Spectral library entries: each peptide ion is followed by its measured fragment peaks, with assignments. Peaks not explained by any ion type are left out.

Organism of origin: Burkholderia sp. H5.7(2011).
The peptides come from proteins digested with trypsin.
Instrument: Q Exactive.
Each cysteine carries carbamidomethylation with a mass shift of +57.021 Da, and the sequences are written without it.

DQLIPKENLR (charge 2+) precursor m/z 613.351
• [86.0971, 30] "imm L/I"
• [88.0400, 3] "a1"
• [101.0717, 3] "imm Q"
• [102.0556, 3] "imm E"
• [158.0926, 3] "y1-NH3"
• [175.1193, 15] "y1"
• [226.1550, 3] "internal PK"
• [227.0659, 4] "b2-NH3"
• [244.0932, 64] "b2"
• [329.1831, 3] "a3"
• [340.1487, 3] "b3-NH3"
• [357.1772, 45] "b3"
• [378.7216, 10] "y6²⁺"
• [402.2467, 3] "y3"
• [435.2626, 2] "y7²⁺"
• [547.3242, 2] "y9-NH3²⁺"
• [659.3828, 3] "y5"
• [739.4036, 4] "y6-NH3"
• [756.4376, 100] "y6"
• [869.5236, 12] "y7"
• [982.6144, 9] "y8"
Estimated confidence: confident

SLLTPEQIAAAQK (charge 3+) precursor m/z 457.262
• [101.0715, 25] "imm Q"
• [102.0555, 16] "imm E"
• [129.1025, 26] "y1-H2O"
• [130.0866, 11] "y1-NH3"
• [147.1130, 23] "y1"
• [173.1287, 100] "a2"
• [201.1237, 43] "b2"
• [256.1660, 6] "internal IAA"
• [257.1608, 9] "y2-H2O"
• [258.1425, 16] "y2-NH3"
• [275.1715, 10] "y2"
• [314.2086, 11] "b3"
• [346.2092, 16] "y3"
• [355.1610, 31] "internal PEQ"
• [371.1915, 11] "internal EQI"
• [397.2458, 6] "b4-H2O"
• [415.2557, 16] "b4"
• [417.2466, 29] "y4"
• [478.2674, 5] "y9²⁺"
• [488.2832, 47] "y5"
• [601.3677, 18] "y6"
• [712.4047, 6] "y7-NH3"
• [729.4267, 6] "y7"
Estimated confidence: confident

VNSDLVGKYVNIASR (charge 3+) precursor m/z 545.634
• [136.0753, 23] "imm Y"
• [175.1187, 68] "y1"
• [186.1239, 57] "a2"
• [197.0906, 16] "b2-NH3"
• [214.1181, 50] "b2"
• [316.1510, 20] "internal SDL"
• [333.1861, 25] "y3"
• [504.2859, 33] "y9²⁺"
• [553.8210, 16] "y10²⁺"
• [560.3138, 66] "y5"
• [610.3620, 29] "y11²⁺"
• [659.3754, 67] "y6"
• [768.4008, 17] "y14²⁺"
• [804.4521, 22] "y7-H2O"
• [822.4412, 100] "y7"
• [1007.5622, 98] "y9"
• [1106.6215, 23] "y10"
Estimated confidence: confident